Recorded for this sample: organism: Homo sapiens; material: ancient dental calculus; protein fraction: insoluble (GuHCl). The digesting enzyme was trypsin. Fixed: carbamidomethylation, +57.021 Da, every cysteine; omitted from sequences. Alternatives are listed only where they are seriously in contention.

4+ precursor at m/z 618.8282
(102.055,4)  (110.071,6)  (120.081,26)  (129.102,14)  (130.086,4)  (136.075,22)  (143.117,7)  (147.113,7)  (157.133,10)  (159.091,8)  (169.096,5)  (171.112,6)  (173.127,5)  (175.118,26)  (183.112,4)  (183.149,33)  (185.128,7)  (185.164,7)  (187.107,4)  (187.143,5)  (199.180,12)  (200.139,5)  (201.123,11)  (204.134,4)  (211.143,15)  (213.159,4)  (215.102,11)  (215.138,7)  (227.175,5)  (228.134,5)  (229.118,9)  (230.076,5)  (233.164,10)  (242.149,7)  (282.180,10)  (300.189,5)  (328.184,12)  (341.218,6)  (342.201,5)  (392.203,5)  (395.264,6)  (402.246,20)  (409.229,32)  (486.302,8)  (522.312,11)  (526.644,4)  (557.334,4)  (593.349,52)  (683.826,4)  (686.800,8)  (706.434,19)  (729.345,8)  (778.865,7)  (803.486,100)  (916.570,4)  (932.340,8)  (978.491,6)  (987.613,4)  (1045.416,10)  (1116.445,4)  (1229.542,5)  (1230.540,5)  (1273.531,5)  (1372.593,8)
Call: VN[+0.9840]IIGEHTDYN[+0.9840]GGLALPIALPHR, 98%
Modifications: deamidation on N2 and deamidation on N11
Chemical formula: C111H174N30O34
Matched intensity: 73%
Cleavages seen: 11 of 22
Fragment ions:
m/z 102.055: immonium E
m/z 110.071: immonium H
m/z 136.075: immonium Y
m/z 143.117: int IG-CO
m/z 157.133: int LA-CO
m/z 171.112: int IG
m/z 175.118: y1
m/z 183.149: int LP-CO
m/z 185.128: int LA
m/z 187.107: a2
m/z 199.180: int II-CO
m/z 201.123: int N[+0.9840]I-CO
m/z 211.143: int LP
m/z 215.102: b2
m/z 227.175: int II
m/z 228.134: int GGL
m/z 229.118: int N[+0.9840]I
m/z 230.076: int N[+0.9840]GG
m/z 242.149: int GLA
m/z 282.180: int ALP
m/z 300.189: a3
m/z 328.184: b3
m/z 342.201: int N[+0.9840]II
m/z 392.203: y3-NH3
m/z 395.264: int LALP
m/z 402.246: y7²⁺
m/z 409.229: y3
m/z 522.312: y4
m/z 593.349: y5
m/z 686.800: b13²⁺
m/z 706.434: y6
m/z 778.865: b15²⁺
m/z 803.486: y7
m/z 916.570: y8
m/z 987.613: y9
m/z 1372.593: b13